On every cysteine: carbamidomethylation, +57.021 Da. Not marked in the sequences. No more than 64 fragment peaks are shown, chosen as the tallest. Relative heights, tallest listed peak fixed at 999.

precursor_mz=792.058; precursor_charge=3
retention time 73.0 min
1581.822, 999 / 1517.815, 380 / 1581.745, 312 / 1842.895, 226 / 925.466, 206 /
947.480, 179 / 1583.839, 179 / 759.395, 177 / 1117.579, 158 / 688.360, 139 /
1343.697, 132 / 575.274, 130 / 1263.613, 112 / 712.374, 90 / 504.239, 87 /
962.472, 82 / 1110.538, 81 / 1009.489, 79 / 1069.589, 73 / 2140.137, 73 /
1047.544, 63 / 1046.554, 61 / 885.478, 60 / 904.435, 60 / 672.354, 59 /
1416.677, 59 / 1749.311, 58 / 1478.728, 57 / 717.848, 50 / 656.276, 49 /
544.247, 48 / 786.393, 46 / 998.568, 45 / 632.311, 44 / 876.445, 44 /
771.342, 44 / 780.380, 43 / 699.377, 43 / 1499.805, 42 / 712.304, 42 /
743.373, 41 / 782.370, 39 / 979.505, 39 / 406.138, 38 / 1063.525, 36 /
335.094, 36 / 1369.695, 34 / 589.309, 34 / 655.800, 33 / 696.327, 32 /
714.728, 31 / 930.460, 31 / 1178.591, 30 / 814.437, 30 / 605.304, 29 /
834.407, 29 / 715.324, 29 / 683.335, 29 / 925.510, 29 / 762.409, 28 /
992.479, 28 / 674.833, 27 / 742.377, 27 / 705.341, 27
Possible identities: {"LPSLTNSYAVAM(ox)TSYALANENK": "very likely"}
Mods: oxidation on M12
Bond coverage: 10 of 21
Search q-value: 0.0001
Observed mass: 2373.152 Da
Fragment assignments:
504.239	y4
575.274	y5
688.360	y6
759.395	y7
1009.489	y9
1110.538	y10
876.445	b8
947.480	b9
1046.554	b10
1117.579	b11
742.377	y7-17
655.800	y12-18^2+
705.341	y13-18^2+
930.460	b9-17

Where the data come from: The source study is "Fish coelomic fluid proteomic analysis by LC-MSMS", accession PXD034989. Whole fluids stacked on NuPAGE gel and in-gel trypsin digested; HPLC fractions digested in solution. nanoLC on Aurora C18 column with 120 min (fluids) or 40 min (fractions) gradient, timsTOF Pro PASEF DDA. The proteins had been digested by trypsin. Analysis was carried out on timsTOF Pro.